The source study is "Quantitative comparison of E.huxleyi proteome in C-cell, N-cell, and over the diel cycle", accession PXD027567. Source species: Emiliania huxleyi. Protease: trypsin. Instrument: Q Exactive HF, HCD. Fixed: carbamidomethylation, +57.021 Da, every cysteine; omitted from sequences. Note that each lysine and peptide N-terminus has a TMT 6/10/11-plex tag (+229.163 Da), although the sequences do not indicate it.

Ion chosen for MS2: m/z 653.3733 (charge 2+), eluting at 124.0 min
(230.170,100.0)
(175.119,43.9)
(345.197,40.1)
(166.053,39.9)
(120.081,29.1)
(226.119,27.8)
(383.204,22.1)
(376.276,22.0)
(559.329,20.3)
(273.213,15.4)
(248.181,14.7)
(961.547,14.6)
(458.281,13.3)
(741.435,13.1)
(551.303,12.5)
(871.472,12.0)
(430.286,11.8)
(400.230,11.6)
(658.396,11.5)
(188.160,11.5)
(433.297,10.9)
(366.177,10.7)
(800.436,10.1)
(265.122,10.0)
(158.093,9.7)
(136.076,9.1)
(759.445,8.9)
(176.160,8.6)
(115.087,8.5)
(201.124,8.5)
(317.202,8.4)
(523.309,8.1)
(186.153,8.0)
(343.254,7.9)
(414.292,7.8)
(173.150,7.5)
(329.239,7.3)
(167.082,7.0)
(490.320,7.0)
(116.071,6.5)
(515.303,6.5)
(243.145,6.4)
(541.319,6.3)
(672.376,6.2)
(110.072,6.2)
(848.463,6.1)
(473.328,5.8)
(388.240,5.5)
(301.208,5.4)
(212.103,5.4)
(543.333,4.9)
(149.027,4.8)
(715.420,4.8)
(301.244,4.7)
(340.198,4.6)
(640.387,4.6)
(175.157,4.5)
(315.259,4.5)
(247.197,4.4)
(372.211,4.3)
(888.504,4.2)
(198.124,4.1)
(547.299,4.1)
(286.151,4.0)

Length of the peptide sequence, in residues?
Its length is 9 residues.

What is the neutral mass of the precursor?
Multiplying (m/z − 1.00728) by 2 gives a neutral mass of 1304.732 Da.

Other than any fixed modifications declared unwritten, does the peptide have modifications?
None to report.

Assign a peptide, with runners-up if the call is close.
DITVTFPQR - 99%

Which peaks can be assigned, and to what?
- Imm-F, 120.081
- y1-NH3, 158.093
- y1, 175.119
- tag ion, 230.170
- y2-NH3, 286.151
- a1, 317.202
- b1, 345.197
- y3-NH3, 383.204
- y3, 400.230
- a2, 430.286
- b2, 458.281
- b3-H2O, 541.319
- y4, 547.299
- b3, 559.329
- b4-H2O, 640.387
- b4, 658.396
- b5-H2O, 741.435
- b5, 759.445
- y7, 848.463
- b6-H2O, 888.504
- y8, 961.547

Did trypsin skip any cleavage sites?
No missed sites.

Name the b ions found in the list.
b1, b2, b3, b4 and b5.

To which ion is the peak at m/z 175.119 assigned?
The annotation at m/z 175.119 is y1, which stands for the last residue (R), charge 1+.